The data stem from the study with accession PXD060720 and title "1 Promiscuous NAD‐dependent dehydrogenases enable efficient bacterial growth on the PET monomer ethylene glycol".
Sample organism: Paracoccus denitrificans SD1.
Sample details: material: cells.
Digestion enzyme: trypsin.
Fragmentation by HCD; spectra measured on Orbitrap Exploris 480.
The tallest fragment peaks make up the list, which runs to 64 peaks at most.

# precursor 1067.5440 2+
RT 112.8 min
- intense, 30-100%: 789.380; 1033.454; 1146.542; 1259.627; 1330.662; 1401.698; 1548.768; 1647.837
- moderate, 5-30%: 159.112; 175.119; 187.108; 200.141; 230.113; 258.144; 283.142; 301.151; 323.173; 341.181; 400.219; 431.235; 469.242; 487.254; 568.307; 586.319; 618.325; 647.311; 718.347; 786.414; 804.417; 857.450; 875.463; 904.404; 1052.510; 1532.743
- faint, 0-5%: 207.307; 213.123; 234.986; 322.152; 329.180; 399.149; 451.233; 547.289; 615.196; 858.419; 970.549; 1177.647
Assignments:
  175.119 y1
  431.235 y4
  647.311 y6
  718.347 y7
  789.380 y8
  904.404 y9
  1033.454 y10
  1146.542 y11
  1259.627 y12
  1330.662 y13
  1401.698 y14
  1548.768 y15
  1647.837 y16
  187.108 b2
  258.144 b3
  487.254 b5
  586.319 b6
  804.417 b8
  875.463 b9
  341.181 b4-H2O
  469.242 b5-H2O
  568.307 b6-H2O
  786.414 b8-H2O
  857.450 b9-H2O
  159.112 a2
  230.113 internal-TQ
  283.142 internal-ATQ-H2O
  301.151 internal-ATQ
  329.180 internal-TQV
  400.219 internal-VATQ
Best candidate: SVATQVFAALLEN[+0.9840]AASEQGAR
Confidence: almost certain
PTMs: deamidation on N13
Chemical formula: C91H148N26O33
Monoisotopic mass: 2133.0702 Da
Precursor error: +1.5 ppm
Intensity explained: 90%
Bonds covered: 15 of 20
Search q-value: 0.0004
Protein match: ATP synthase gamma chain (atpG, A1B8N9)
Position in protein: 226-246
Species: Paracoccus denitrificans
Residues whose order the peaks leave open: S1-V2, T4-Q5, S16-E17, Q18-A20